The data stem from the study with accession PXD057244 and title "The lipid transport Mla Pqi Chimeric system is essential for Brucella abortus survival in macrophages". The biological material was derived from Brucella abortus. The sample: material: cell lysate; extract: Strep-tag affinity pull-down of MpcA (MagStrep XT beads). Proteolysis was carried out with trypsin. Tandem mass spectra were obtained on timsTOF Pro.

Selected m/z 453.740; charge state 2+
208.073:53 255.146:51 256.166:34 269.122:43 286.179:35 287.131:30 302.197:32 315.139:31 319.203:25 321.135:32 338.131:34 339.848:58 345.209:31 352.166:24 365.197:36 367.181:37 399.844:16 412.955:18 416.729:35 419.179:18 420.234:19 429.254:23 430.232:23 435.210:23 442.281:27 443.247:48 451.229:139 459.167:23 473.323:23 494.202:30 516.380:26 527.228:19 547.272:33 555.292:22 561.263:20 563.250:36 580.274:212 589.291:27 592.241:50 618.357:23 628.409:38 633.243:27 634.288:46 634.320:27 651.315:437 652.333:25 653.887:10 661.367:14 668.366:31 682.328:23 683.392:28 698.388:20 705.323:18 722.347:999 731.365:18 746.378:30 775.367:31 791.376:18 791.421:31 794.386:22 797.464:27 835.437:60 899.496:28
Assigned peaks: 256.17 b3+, 287.13 y2-NH3+, 451.23 y3+, 563.25 y4-NH3+, 580.27 y4+, 634.29 y5-NH3+, 651.32 y5+, 705.32 y6-NH3+, 722.35 y6+, 835.44 y7+
Proposed peptides: {"ALAAEFER": "firm, 99%"}
PTMs: none
Molecular formula: C40H63N11O13
Calculated mass: 905.4607 Da
Share of listed intensity explained: 57%
Backbone bonds with an ion: 5 of 7
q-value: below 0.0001
Source protein: ATP-dependent helicase (BruAb1_1754, Q57BB2)
Taxon: Brucella abortus
Observed mass: 905.465 Da
Residues whose order the peaks leave open: F6-R8